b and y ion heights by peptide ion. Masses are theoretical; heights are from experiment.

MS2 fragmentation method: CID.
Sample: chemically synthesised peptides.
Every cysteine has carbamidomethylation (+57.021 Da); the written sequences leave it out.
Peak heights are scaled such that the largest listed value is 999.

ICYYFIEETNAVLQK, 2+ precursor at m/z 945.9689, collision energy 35
274.12 23 b(2)
275.17 28 y(2)
387.23 5 y(7) 2+
388.26 419 y(3)
437.19 124 b(3)
487.32 318 y(4)
516.27 17 y(9) 2+
558.36 127 y(5)
600.25 116 b(4)
646.35 10 y(11) 2+
672.40 331 y(6)
747.32 337 b(5)
773.45 381 y(7)
809.41 62 y(13) 2+
860.40 524 b(6)
889.43 54 y(14) 2+
902.49 460 y(8)
989.44 204 b(7)
1031.54 999 y(9)
1118.49 202 b(8)
1144.62 556 y(10)
1219.53 95 b(9)
1291.69 454 y(11)
1333.58 63 b(10)
1404.61 282 b(11)
1454.75 209 y(12)
1503.68 499 b(12)
1616.77 155 b(13)
1617.82 297 y(13)
1744.83 106 b(14)

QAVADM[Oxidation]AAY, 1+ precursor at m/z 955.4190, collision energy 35
299.17 12 b(3)
324.16 12 y(3)
370.21 8 b(4)
471.19 26 y(4)
485.24 32 b(5)
586.22 84 y(5)
632.27 68 b(6)
657.25 119 y(6)
703.31 260 b(7)
756.32 350 y(7)
774.35 999 b(8)
827.36 13 y(8)

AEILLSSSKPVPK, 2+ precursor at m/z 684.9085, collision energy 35
201.09 40 b(2)
244.17 237 y(2)
314.17 250 b(3)
328.21 3 y(6) 2+
343.23 16 y(3)
371.73 2 y(7) 2+
415.24 30 y(8) 2+
427.26 225 b(4)
440.29 187 y(4)
465.27 1 b(9) 2+
471.78 77 y(9) 2+
513.80 16 b(10) 2+
528.33 246 y(10) 2+
540.34 113 b(5)
563.33 5 b(11) 2+
568.38 126 y(5)
584.87 419 y(11) 2+
611.86 10 b(12) 2+
627.37 72 b(6)
649.39 40 y(12) 2+
655.41 169 y(6)
714.40 23 b(7)
742.45 294 y(7)
801.44 35 b(8)
829.48 999 y(8)
929.53 47 b(9)
942.56 581 y(9)
1026.58 15 b(10)
1055.65 195 y(10)
1125.65 407 b(11)
1168.73 31 y(11)
1222.70 3 b(12)
1297.77 1 y(12)

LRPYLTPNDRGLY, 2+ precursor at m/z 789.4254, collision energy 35
270.19 143 b(2)
295.17 3 y(2)
352.19 4 y(3)
369.18 2 y(6) 2+
421.25 1 b(7) 2+
468.23 3 y(8) 2+
478.27 3 b(8) 2+
508.29 588 y(4)
530.31 41 b(4)
606.31 16 y(10) 2+
613.84 220 b(10) 2+
623.31 29 y(5)
642.35 69 b(11) 2+
643.39 101 b(5)
654.83 92 y(11) 2+
698.89 185 b(12) 2+
732.88 42 y(12) 2+
737.36 11 y(6)
744.44 135 b(6)
834.41 236 y(7)
841.49 3 b(7)
935.46 182 y(8)
955.54 45 b(8)
1048.54 150 y(9)
1070.56 708 b(9)
1211.61 34 y(10)
1226.66 1 b(10)
1308.66 999 y(11)

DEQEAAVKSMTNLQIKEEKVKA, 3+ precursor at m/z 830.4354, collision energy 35
245.08 26 b(2)
317.22 102 y(3)
352.20 78 y(6) 2+
373.14 94 b(3)
416.25 71 y(7) 2+
436.21 32 b(8) 2+
445.31 136 y(4)
472.79 56 y(8) 2+
502.18 159 b(4)
545.25 96 b(10) 2+
573.22 114 b(5)
574.36 221 y(5)
593.36 71 y(10) 2+
644.25 427 b(6)
650.39 85 y(11) 2+
652.79 56 b(12) 2+
700.91 249 y(12) 2+
703.40 322 y(6)
709.34 293 b(13) 2+
743.32 732 b(7)
766.43 617 y(13) 2+
773.36 314 b(14) 2+
809.95 708 y(14) 2+
831.49 5 y(7)
871.42 103 b(8)
873.99 542 y(15) 2+
923.53 363 y(16) 2+
944.58 294 y(8)
959.05 479 y(17) 2+
994.56 685 y(18) 2+
1023.00 274 b(18) 2+
1059.09 485 y(19) 2+
1072.64 212 y(9)
1087.04 580 b(19) 2+
1089.49 134 b(10)
1123.11 188 y(20) 2+
1136.58 999 b(20) 2+
1185.72 142 y(10)
1187.64 44 y(21) 2+
1190.54 82 b(11)
1200.63 63 b(21) 2+
1299.76 22 y(11)
1304.58 42 b(12)
1400.81 62 y(12)
1417.66 49 b(13)
1531.85 7 y(13)
1545.72 32 b(14)
1658.81 27 b(15)
1786.90 22 b(16)
1915.94 10 b(17)

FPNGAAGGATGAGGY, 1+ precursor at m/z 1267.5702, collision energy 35
367.16 7 y(4)
416.19 43 b(4)
424.18 101 y(5)
487.23 102 b(5)
525.23 428 y(6)
558.27 325 b(6)
596.27 255 y(7)
615.29 221 b(7)
653.29 209 y(8)
672.31 184 b(8)
710.31 696 y(9)
743.35 528 b(9)
781.35 713 y(10)
844.39 496 b(10)
852.38 209 y(11)
901.42 222 b(11)
909.41 562 y(12)
972.45 851 b(12)
1023.45 814 y(13)
1029.47 358 b(13)
1086.50 999 b(14)
1120.50 664 y(14)

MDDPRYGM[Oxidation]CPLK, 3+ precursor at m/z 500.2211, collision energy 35
147.11 1 y(1)
179.13 1 y(3) 2+
247.07 32 b(2)
259.14 1 y(4) 2+
260.20 1 y(2)
308.13 1 b(5) 2+
357.25 1 y(3)
361.17 2 y(6) 2+
362.10 201 b(3)
418.17 1 b(7) 2+
442.70 2 y(7) 2+
459.15 2 b(4)
491.69 12 b(8) 2+
517.28 2 y(4)
520.75 2 y(8) 2+
569.28 999 y(9) 2+
615.26 1 b(5)
620.23 2 b(10) 2+
626.79 124 y(10) 2+
664.32 1 y(5)
676.78 18 b(11) 2+
684.31 205 y(11) 2+
721.34 2 y(6)
778.32 1 b(6)
835.34 1 b(7)
884.40 1 y(7)
982.38 1 b(8)
1137.55 1 y(9)
1142.41 1 b(9)
1239.46 1 b(10)

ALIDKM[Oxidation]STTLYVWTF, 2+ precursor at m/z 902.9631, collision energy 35
267.13 30 y(2)
298.21 6 b(3)
388.20 4 b(7) 2+
413.24 19 b(4)
453.21 284 y(3)
489.25 2 b(9) 2+
541.33 15 b(5)
552.28 81 y(4)
627.33 127 b(11) 2+
676.86 277 b(12) 2+
688.37 41 b(6)
715.34 223 y(5)
769.90 440 b(13) 2+
775.40 59 b(7)
810.90 48 y(13) 2+
820.42 598 b(14) 2+
828.43 97 y(6)
867.44 11 y(14) 2+
876.45 127 b(8)
929.48 34 y(7)
977.50 146 b(9)
1030.52 26 y(8)
1090.58 526 b(10)
1117.56 12 y(9)
1253.64 483 b(11)
1264.59 18 y(10)
1352.71 999 b(12)
1392.69 17 y(11)
1507.71 24 y(12)
1538.79 99 b(13)
1620.80 2 y(13)
1639.84 1 b(14)

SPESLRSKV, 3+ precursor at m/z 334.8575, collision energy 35
118.09 8 y(1)
167.11 9 y(3) 2+
185.09 83 b(2)
245.16 5 y(4) 2+
246.18 2 y(2)
301.70 23 y(5) 2+
314.13 57 b(3)
333.21 1 y(3)
345.22 113 y(6) 2+
379.20 2 b(7) 2+
401.17 332 b(4)
409.74 506 y(7) 2+
443.24 77 b(8) 2+
458.27 999 y(8) 2+
489.31 3 y(4)
514.25 1 b(5)
602.40 3 y(5)
670.35 1 b(6)
689.43 9 y(6)
757.38 1 b(7)
818.47 1 y(7)

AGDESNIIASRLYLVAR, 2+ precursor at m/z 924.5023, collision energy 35
345.22 10 y(3)
373.14 4 b(4)
458.31 20 y(4)
460.17 7 b(5)
489.30 3 y(8) 2+
524.82 5 y(9) 2+
574.21 11 b(6)
581.36 18 y(10) 2+
614.32 6 b(12) 2+
621.37 27 y(5)
637.90 14 y(11) 2+
687.29 38 b(7)
694.92 27 y(12) 2+
734.46 52 y(6)
738.44 288 y(13) 2+
752.39 10 b(14) 2+
800.38 10 b(8)
802.96 999 y(14) 2+
837.45 5 b(16) 2+
860.47 81 y(15) 2+
871.42 28 b(9)
888.98 17 y(16) 2+
890.56 11 y(7)
958.45 3 b(10)
977.59 6 y(8)
1048.63 14 y(9)
1114.55 23 b(11)
1161.71 12 y(10)
1227.63 18 b(12)
1274.79 2 y(11)
1390.70 27 b(13)
1475.87 9 y(13)
1503.78 24 b(14)
1602.85 23 b(15)
1604.91 7 y(14)
1673.89 66 b(16)
1719.94 1 y(15)

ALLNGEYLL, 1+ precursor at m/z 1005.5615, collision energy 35
298.21 2 b(3)
408.25 4 y(3)
412.26 10 b(4)
537.29 4 y(4)
594.31 17 y(5)
598.32 58 b(6)
708.36 55 y(6)
761.38 420 b(7)
821.44 97 y(7)
874.47 999 b(8)
934.52 3 y(8)

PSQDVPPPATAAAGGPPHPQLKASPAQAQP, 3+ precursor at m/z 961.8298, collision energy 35
313.15 92 b(3)
315.17 4 y(3)
428.18 349 b(4)
443.22 16 y(4)
449.24 8 y(9) 2+
514.26 17 y(5)
527.25 999 b(5)
611.31 62 y(6)
618.34 46 y(12) 2+
624.30 95 b(6)
698.35 28 y(7)
721.35 17 b(7)
735.40 48 y(14) 2+
769.38 68 y(8)
783.92 74 y(15) 2+
812.43 26 y(16) 2+
818.40 23 b(8)
824.91 60 b(18) 2+
840.94 50 y(17) 2+
873.43 80 b(19) 2+
889.44 95 b(9)
897.48 313 y(9)
911.98 83 y(19) 2+
937.46 42 b(20) 2+
947.50 59 y(20) 2+
994.01 55 b(21) 2+
998.02 33 y(21) 2+
1058.05 106 b(22) 2+
1061.53 36 b(11)
1082.07 28 y(23) 2+
1132.56 13 b(12)
1138.62 19 y(11)
1185.61 20 b(25) 2+
1203.60 13 b(13)
1221.13 19 b(26) 2+
1235.67 52 y(12)
1286.17 78 y(27) 2+
1350.20 16 y(28) 2+
1372.73 2 y(13)
1384.71 29 b(29) 2+
1414.70 11 b(16)
1469.79 10 y(14)
1511.75 6 b(17)
1566.84 30 y(15)

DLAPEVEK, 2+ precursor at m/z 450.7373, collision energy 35
147.11 4 y(1)
229.12 556 b(2)
252.64 2 y(4) 2+
276.16 3 y(2)
300.16 372 b(3)
301.16 89 y(5) 2+
375.22 4 y(3)
397.21 2 b(4)
504.27 5 y(4)
526.25 3 b(5)
601.32 915 y(5)
625.32 3 b(6)
672.36 999 y(6)
754.36 13 b(7)
785.44 1 y(7)